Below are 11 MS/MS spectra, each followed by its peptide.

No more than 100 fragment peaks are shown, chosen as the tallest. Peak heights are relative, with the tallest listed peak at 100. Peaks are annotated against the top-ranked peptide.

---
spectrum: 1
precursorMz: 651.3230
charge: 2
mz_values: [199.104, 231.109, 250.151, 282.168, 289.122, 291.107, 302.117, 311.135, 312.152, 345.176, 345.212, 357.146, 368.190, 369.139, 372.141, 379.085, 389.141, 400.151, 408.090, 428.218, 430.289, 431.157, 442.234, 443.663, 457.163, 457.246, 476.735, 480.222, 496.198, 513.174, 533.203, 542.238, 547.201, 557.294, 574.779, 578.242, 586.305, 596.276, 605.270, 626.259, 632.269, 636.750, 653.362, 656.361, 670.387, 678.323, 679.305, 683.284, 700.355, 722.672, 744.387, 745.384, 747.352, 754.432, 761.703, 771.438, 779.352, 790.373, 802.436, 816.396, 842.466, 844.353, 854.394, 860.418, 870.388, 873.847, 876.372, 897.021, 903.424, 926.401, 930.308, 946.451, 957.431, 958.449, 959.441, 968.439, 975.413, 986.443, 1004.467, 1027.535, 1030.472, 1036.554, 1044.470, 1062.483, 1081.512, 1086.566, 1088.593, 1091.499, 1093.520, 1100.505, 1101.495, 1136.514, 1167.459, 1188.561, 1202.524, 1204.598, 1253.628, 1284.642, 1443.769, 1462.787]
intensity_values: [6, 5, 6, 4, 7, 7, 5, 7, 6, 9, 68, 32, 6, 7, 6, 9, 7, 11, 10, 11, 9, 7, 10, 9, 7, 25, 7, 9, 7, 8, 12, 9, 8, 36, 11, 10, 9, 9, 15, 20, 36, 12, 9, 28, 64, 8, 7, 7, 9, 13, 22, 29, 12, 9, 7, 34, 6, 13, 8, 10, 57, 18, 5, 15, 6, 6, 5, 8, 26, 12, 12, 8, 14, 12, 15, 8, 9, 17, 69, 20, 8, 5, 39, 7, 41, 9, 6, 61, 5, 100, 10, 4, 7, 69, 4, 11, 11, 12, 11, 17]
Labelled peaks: 312.152 internal VPD; 345.212 y3; 442.234 y4-H2O; 533.203 internal PSTSC(cam); 557.294 y5; 632.269 internal PSTSC(cam)V; 656.361 y6; 816.396 y7; 903.424 y8; 957.431 b9; 986.443 y9-H2O; 1004.467 y9; 1091.499 y10; 1188.561 y11
Best candidate: LPSTSC(cam)VPDPTK
Conf.: firm
Share of listed intensity explained: 29% | Cleavages seen: 8 of 11 | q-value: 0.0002

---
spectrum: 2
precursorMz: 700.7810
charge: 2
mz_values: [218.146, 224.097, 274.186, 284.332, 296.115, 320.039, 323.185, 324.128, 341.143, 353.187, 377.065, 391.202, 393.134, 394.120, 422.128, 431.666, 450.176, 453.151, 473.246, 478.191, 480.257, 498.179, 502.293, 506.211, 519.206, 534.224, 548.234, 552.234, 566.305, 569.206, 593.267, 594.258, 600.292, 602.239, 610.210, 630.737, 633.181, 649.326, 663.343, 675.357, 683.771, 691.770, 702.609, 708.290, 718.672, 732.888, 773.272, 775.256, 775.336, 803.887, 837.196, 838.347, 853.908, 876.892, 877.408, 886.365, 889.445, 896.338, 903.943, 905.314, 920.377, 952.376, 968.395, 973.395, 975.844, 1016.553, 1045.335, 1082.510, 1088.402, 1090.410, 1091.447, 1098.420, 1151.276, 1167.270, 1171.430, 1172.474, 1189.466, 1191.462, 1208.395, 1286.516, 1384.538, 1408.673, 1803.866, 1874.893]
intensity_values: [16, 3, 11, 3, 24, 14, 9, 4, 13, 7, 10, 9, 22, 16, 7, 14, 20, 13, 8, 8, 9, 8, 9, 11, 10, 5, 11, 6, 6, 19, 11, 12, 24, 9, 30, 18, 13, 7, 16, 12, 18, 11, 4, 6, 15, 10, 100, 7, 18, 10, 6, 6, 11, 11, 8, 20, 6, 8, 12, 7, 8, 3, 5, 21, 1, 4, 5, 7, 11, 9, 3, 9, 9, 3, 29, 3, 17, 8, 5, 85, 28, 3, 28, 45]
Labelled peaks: 450.176 y3; 478.191 y7-H2O^2; 498.179 b5-NH3; 610.210 y4; 691.770 p-H2O^2; 773.272 y5; 886.365 y6; 973.395 y7; 1088.402 y8; 1171.430 y9-H2O; 1189.466 y9; 1286.516 y10
Best candidate: NPTDSLYC(cam)C(cam)DR
Conf.: firm
Share of listed intensity explained: 32% | Cleavages seen: 8 of 10 | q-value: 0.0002

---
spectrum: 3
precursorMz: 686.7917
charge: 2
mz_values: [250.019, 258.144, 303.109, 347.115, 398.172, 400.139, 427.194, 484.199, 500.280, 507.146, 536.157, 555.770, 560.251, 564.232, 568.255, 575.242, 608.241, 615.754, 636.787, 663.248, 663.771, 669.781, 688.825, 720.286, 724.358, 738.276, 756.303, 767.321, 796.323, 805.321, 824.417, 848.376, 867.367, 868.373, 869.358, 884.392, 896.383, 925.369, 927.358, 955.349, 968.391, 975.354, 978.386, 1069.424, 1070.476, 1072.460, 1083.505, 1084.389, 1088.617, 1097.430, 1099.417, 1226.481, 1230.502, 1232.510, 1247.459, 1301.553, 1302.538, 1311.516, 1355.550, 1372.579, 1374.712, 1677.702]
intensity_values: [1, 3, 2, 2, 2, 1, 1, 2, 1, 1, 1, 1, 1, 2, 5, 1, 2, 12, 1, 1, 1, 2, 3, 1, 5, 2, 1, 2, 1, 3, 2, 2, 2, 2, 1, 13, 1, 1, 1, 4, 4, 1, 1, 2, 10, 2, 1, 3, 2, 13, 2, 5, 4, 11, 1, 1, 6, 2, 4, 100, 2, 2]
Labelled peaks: 258.144 y2-H2O; 303.109 b3; 507.146 internal C(cam)WC(cam); 568.255 y4; 615.754 y8^2; 663.248 internal C(cam)WC(cam)R; 724.358 y5; 805.321 b6; 867.367 y6-NH3; 868.373 y6-NH3 iso1; 884.392 y6; 968.391 b7; 1070.476 y7; 1097.430 b8; 1226.481 b9; 1230.502 y8; 1301.553 y9; 1372.579 p
Best candidate: AAC(cam)WC(cam)RYEEK
Conf.: firm
Share of listed intensity explained: 68% | Cleavages seen: 9 of 9 | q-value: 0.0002

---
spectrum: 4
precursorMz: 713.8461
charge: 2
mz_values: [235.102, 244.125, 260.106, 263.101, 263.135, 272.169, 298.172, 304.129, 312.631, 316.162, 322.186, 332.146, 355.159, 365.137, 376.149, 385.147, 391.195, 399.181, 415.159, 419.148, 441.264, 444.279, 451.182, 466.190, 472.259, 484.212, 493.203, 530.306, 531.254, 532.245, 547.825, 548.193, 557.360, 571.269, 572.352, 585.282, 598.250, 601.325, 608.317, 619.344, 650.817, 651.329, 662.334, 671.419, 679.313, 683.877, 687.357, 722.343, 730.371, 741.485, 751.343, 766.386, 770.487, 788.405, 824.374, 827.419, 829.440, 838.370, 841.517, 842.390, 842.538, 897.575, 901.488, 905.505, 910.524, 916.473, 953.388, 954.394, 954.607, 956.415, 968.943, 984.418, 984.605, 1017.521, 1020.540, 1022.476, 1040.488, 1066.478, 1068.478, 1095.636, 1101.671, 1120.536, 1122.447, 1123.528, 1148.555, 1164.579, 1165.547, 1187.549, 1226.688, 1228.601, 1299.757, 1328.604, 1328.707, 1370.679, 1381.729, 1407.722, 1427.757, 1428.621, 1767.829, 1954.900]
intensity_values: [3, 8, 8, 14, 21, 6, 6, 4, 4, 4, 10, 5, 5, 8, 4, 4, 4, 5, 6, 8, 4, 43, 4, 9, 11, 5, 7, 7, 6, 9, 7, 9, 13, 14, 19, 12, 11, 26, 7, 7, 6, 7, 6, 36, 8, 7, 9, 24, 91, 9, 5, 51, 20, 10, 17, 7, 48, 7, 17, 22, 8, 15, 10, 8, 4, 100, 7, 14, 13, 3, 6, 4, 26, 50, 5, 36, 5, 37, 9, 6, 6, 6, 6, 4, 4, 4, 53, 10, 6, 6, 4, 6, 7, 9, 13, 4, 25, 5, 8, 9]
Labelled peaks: 263.101 b2; 272.169 y2; 451.182 internal DFTS; 493.203 b4-H2O; 598.250 b5; 601.325 y5; 679.313 b6-H2O; 730.371 y6; 829.440 y7; 916.473 y8; 1017.521 y9; 1164.579 y10
Best candidate: FDFTSVESIEPR
Conf.: firm
Share of listed intensity explained: 28% | Cleavages seen: 7 of 11 | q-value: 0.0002

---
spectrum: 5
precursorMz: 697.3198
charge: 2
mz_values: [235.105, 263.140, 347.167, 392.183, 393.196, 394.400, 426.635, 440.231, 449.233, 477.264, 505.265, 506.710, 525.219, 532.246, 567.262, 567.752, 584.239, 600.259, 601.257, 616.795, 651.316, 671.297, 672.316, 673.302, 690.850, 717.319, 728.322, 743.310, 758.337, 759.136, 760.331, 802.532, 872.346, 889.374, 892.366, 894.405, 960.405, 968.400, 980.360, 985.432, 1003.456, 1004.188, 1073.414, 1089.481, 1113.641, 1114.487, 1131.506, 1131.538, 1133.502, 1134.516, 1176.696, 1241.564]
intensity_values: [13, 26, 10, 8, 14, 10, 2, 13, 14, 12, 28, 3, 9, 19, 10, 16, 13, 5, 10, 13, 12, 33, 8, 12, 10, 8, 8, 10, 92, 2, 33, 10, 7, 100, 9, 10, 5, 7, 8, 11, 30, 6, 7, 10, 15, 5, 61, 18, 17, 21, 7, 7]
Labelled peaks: 263.140 b2; 392.183 b3; 440.231 y3; 505.265 b4; 600.259 y4; 601.257 b10-H2O^2; 671.297 y5; 758.337 y6; 872.346 y7-NH3; 889.374 y7; 985.432 y8-NH3; 1114.487 y9-NH3; 1131.506 y9
Best candidate: YVEIMSAC(cam)HQR
Conf.: firm
Share of listed intensity explained: 47% | Cleavages seen: 7 of 10 | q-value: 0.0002

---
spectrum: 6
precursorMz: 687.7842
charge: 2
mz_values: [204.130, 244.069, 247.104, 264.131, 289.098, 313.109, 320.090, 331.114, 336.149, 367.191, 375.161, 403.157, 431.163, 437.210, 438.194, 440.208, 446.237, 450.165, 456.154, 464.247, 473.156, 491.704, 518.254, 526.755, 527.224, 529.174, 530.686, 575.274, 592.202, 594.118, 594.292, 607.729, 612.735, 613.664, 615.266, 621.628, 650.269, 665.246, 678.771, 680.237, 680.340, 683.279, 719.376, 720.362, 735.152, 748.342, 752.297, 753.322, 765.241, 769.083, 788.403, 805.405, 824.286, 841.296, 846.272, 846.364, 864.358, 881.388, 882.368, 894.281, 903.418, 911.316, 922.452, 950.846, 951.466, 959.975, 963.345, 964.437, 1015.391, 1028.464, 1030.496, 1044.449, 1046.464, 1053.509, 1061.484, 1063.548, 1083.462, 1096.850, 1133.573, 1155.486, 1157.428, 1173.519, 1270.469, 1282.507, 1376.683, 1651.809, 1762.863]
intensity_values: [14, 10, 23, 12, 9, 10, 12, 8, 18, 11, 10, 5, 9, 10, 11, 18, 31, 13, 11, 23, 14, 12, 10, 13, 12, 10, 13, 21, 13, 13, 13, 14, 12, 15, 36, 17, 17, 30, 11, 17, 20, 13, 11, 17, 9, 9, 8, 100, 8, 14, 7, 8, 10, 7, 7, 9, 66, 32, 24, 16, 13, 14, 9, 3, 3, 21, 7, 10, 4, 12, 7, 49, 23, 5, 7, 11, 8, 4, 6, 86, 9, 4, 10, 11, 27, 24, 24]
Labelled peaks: 204.130 y2; 313.109 b3-H2O; 367.191 y3; 446.237 y4-H2O; 464.247 y4; 575.274 y5-H2O; 678.771 p-H2O^2; 753.322 y6; 765.241 b6-NH3; 864.358 y7-NH3; 881.388 y7; 894.281 b7-NH3; 911.316 b7; 1044.449 y8; 1155.486 y9-NH3
Best candidate: SDQYQC(cam)EPYGK
Conf.: firm
Share of listed intensity explained: 35% | Cleavages seen: 6 of 10 | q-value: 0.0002

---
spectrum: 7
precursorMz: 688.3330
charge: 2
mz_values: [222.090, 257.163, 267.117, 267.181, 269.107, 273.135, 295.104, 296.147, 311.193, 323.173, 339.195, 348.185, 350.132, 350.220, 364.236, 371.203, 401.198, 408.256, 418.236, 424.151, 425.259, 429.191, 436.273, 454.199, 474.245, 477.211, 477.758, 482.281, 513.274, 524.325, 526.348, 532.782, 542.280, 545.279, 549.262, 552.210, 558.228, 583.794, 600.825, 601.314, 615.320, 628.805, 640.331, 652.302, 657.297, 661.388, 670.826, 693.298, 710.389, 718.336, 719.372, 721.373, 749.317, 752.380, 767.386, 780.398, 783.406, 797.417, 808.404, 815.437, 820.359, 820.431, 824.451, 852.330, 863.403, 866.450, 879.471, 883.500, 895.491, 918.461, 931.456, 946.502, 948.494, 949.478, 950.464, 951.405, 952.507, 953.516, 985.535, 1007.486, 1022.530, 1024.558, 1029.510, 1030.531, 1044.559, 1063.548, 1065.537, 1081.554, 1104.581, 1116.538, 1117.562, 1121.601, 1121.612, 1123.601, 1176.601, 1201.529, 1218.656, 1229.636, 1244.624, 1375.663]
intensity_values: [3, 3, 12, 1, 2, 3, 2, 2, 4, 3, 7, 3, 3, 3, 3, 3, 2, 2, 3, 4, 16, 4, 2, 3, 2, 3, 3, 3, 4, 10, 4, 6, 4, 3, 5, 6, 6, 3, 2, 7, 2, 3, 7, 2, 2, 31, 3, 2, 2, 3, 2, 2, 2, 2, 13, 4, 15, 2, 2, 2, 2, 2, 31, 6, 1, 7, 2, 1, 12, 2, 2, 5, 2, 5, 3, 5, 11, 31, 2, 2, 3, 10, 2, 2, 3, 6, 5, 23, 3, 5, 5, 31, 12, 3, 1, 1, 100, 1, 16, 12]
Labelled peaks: 267.117 a2; 350.132 internal YEG; 350.220 internal HVL; 424.151 b3; 425.259 y3; 524.325 y4; 552.210 b5; 661.388 y5; 824.451 y6; 852.330 b7; 895.491 y7; 951.405 b8; 952.507 y8; 1063.548 y9-H2O; 1081.554 y9; 1201.529 b10; 1244.624 y10
Best candidate: MYEGAYHVLHR
Conf.: firm
Share of listed intensity explained: 30% | Cleavages seen: 9 of 10 | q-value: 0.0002

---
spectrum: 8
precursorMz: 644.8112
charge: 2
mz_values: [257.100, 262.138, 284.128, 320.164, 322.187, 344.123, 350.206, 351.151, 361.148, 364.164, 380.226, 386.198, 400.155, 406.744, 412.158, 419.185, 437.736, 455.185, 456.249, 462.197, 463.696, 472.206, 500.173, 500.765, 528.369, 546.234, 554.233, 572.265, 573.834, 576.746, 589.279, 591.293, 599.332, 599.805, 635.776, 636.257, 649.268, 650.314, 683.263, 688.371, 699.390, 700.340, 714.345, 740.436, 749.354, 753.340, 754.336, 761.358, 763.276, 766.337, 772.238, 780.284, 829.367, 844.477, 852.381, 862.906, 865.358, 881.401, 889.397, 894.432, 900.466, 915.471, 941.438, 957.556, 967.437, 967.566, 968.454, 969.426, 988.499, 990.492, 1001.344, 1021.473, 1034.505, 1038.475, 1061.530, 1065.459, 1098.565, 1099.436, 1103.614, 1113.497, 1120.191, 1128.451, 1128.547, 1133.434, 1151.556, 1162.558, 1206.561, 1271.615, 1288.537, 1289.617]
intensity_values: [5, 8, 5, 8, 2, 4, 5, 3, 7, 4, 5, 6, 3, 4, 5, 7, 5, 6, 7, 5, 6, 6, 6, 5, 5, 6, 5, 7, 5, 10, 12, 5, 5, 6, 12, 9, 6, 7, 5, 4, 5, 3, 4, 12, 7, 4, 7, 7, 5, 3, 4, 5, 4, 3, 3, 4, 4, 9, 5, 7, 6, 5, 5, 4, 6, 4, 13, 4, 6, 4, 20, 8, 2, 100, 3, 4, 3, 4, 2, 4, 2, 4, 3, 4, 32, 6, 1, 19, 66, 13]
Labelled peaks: 322.187 b3; 589.279 y5; 700.340 b6; 967.437 y8; 1038.475 y9; 1151.556 y10
Best candidate: HLASQYWGGNR
Conf.: good
Share of listed intensity explained: 22% | Cleavages seen: 4 of 10 | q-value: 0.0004

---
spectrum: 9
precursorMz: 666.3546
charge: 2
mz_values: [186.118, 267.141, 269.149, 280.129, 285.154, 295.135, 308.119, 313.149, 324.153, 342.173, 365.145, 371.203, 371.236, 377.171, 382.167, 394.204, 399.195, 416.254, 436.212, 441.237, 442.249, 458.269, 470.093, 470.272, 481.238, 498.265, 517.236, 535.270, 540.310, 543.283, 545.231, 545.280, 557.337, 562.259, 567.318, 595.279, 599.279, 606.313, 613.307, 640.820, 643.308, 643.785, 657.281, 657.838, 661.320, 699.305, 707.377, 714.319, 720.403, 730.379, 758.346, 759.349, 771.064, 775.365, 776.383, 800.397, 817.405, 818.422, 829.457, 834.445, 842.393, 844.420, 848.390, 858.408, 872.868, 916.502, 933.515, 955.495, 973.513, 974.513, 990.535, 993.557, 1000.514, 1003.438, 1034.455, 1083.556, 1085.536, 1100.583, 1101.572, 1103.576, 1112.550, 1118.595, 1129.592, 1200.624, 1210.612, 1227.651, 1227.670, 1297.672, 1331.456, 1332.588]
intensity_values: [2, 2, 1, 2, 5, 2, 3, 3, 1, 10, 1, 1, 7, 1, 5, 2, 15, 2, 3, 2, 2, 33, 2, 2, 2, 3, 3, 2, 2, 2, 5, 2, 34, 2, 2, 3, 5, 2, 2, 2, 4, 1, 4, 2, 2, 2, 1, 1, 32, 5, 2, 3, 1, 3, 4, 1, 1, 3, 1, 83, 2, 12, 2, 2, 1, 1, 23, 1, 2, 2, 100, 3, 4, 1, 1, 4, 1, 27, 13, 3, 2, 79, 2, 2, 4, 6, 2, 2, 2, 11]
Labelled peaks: 285.154 internal VQG; 342.173 b3; 371.203 a4; 371.236 y3; 382.167 b4-NH3; 399.195 b4; 441.237 y4-NH3; 458.269 y4; 470.272 a5; 481.238 b5-NH3; 498.265 b5; 540.310 y5-NH3; 557.337 y5; 595.279 b6-NH3; 657.838 p-NH3^2; 720.403 y6; 758.346 b7-NH3; 775.365 b7; 817.405 y7-NH3; 834.445 y7; 916.502 y8-NH3; 933.515 y8; 973.513 y9-NH3; 974.513 y9-NH3 iso1; 990.535 y9; 1100.583 y10-H2O; 1101.572 y10-NH3; 1118.595 y10; 1200.624 y11-NH3
Best candidate: NVQGVNYVSPVR
Conf.: firm
Share of listed intensity explained: 76% | Cleavages seen: 8 of 11 | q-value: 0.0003

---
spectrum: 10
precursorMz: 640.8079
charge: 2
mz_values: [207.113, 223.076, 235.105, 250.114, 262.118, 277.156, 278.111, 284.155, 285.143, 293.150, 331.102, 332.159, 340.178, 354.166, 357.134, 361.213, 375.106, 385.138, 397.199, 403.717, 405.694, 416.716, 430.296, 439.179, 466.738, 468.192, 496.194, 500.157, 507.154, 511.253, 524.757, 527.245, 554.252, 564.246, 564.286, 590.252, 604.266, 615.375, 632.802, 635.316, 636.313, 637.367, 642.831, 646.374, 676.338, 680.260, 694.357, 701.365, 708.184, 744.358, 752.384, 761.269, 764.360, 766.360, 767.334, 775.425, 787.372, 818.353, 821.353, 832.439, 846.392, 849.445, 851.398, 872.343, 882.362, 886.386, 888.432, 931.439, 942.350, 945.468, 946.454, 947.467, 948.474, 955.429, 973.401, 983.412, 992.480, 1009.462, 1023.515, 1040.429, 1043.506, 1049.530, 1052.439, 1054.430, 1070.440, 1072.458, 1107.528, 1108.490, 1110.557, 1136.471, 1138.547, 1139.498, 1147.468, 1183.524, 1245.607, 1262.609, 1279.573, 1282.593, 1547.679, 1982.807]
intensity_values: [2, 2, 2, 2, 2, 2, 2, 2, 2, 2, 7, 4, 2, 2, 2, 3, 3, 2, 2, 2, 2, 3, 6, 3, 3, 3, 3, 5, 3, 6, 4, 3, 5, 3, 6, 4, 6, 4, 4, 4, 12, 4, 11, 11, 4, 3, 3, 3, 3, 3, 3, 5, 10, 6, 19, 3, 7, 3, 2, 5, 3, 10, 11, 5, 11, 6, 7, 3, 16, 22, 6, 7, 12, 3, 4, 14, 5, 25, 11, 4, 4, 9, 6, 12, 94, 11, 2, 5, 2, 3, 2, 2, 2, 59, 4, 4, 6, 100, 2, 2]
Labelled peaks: 564.286 y4; 635.316 y5; 764.360 y6; 846.392 b9; 851.398 y7; 945.468 y9-CH4SO; 1009.462 y9
Best candidate: SALGTSEAEM(ox)LR
Conf.: good
Share of listed intensity explained: 11% | Cleavages seen: 6 of 11 | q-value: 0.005

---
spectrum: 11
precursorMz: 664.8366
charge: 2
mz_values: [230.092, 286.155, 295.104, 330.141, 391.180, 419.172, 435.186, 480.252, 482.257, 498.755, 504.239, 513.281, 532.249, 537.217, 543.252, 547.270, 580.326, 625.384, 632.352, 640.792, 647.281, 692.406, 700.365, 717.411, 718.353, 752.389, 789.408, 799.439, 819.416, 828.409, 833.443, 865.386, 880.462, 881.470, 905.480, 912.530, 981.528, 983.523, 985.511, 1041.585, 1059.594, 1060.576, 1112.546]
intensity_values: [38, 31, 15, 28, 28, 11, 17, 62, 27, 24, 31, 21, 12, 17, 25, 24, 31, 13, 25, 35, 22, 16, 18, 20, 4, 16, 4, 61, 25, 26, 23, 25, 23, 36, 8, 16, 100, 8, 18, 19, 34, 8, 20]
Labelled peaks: 330.141 b3-H2O; 435.186 internal FETG; 480.252 y3; 482.257 y8-H2O^2; 547.270 y9-NH3^2; 692.406 y5; 880.462 y7; 981.528 y8
Best candidate: AFETGMIVWFK
Conf.: good
Share of listed intensity explained: 28% | Cleavages seen: 4 of 10 | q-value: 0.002

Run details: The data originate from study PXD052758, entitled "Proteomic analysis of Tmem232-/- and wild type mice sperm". The sample was obtained from Mus musculus. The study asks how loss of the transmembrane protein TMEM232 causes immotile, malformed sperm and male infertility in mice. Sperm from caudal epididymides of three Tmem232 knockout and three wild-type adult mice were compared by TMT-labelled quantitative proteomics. The proteins were cleaved with trypsin. MS instrument: timsTOF Pro. Where isotope peaks gave a fragment's charge, it was converted to its singly charged m/z.